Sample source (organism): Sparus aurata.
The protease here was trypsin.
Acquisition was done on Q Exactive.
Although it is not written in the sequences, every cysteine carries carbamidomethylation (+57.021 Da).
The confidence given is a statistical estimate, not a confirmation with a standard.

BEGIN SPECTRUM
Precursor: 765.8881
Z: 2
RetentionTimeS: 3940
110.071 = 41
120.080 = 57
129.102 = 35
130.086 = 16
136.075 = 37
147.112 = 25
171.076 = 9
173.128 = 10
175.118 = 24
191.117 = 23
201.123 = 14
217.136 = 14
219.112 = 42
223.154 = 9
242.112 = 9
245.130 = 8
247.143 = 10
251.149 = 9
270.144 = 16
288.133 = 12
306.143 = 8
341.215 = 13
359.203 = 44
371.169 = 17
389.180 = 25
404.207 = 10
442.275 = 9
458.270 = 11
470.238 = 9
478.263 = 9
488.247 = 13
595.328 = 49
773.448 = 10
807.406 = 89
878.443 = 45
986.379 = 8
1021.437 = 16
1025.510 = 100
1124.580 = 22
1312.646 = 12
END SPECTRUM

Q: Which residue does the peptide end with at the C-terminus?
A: Arginine, written R.

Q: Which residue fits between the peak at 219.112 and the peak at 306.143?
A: Spacing 87.031 -> serine (S), residue mass 87.032.

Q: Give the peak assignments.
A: 110.071 [immonium H], 120.080 [immonium F], 173.128 [internal TV-28], 175.118 [y1], 191.117 [a2], 201.123 [internal TV], 219.112 [b2], 247.143 [internal VF], 288.133 [b3-18], 306.143 [b3], 359.203 [y3], 389.180 [b4-18], 404.207 [y7^2], 458.270 [y4], 488.247 [b5-18], 595.328 [y5], 807.406 [y7], 878.443 [y8], 1025.510 [y9], 1124.580 [y10], 1312.646 [y12]

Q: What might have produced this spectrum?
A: FASTVFAPDHVPSR (0.99)

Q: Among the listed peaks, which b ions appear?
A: b2 and b3.